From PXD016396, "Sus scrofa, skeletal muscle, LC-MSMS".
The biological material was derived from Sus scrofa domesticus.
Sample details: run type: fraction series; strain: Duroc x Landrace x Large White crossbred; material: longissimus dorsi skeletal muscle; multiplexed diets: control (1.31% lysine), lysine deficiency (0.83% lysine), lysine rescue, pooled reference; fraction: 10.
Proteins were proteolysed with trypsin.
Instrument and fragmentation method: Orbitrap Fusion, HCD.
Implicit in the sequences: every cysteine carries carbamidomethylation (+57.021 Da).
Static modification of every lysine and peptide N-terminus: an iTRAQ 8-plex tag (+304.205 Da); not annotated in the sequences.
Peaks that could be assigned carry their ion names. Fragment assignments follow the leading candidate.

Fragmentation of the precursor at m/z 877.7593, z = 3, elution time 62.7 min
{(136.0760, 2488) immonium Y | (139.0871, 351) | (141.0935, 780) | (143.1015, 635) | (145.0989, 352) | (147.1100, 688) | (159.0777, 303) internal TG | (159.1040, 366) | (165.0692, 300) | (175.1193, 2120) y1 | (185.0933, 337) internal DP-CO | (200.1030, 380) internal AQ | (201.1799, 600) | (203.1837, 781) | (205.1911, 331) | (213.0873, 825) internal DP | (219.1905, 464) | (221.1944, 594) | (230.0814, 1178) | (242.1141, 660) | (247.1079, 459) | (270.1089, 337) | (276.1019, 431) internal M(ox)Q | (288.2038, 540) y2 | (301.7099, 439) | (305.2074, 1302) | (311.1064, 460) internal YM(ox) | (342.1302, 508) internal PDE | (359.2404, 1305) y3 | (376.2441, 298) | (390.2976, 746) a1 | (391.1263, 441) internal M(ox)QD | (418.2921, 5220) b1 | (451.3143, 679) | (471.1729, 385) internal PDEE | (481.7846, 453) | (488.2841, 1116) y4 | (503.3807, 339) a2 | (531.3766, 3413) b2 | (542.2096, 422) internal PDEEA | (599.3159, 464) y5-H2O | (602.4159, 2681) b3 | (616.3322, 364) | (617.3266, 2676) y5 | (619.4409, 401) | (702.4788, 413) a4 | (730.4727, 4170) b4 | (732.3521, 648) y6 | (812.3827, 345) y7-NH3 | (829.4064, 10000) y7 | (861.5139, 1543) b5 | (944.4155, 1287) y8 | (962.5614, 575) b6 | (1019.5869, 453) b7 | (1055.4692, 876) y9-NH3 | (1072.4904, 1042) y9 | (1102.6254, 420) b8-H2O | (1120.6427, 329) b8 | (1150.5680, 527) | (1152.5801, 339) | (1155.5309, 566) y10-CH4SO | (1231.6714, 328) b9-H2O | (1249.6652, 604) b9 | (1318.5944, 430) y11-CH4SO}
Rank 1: ILAQMTGTEYM(ox)QDPDEEALR
Probability: 99%
Molecular formula: C104[13C]7H179N28[15N]O40S2; Calculated monoisotopic mass: 2630.2511 Da; Error: +1.9 ppm; Matched intensity: 79%; Order not fixed by the main ion series: Y10-M11